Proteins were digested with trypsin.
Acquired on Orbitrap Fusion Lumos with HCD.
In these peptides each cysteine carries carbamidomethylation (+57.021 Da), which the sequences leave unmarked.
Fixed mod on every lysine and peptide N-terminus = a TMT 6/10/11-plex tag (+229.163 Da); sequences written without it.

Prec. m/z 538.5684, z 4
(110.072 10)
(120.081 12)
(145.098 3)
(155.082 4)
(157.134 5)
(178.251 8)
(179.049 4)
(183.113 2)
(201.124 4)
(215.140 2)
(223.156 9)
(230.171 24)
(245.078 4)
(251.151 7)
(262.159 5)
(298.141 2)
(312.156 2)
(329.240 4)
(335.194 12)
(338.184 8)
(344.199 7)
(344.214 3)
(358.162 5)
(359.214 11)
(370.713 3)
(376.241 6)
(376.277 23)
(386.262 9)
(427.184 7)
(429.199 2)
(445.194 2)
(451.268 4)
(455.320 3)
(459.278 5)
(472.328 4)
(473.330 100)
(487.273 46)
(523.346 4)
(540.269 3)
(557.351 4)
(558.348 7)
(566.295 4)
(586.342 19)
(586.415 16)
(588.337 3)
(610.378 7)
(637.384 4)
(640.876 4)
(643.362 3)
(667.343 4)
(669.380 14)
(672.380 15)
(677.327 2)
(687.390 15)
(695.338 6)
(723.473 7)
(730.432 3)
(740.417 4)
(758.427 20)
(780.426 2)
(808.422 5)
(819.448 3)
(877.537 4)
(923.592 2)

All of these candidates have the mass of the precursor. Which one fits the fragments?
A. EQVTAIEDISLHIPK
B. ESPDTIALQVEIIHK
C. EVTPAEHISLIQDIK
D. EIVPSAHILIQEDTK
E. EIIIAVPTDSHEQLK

Answer: A

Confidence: 0.99
Annotated peaks: imm. H (110.07), internal-VT-H2O (183.11), internal-VT (201.12), internal-LH-CO (223.16), intact tag (230.17), internal-ED (245.08), internal-LH (251.15), internal-SLH (338.18), internal-IED (358.16), b1 (359.21), y1 (376.28), internal-AIED (429.20), internal-EDIS (445.19), internal-ISLH (451.27), y2-H2O (455.32), a2 (459.28), y2 (473.33), b2 (487.27), a3 (558.35), b3 (586.34), y3 (586.42), y9^2 (640.88), b4-H2O (669.38), b4 (687.39), y4 (723.47), a5 (730.43), b5-H2O (740.42), b5 (758.43), y6 (923.59)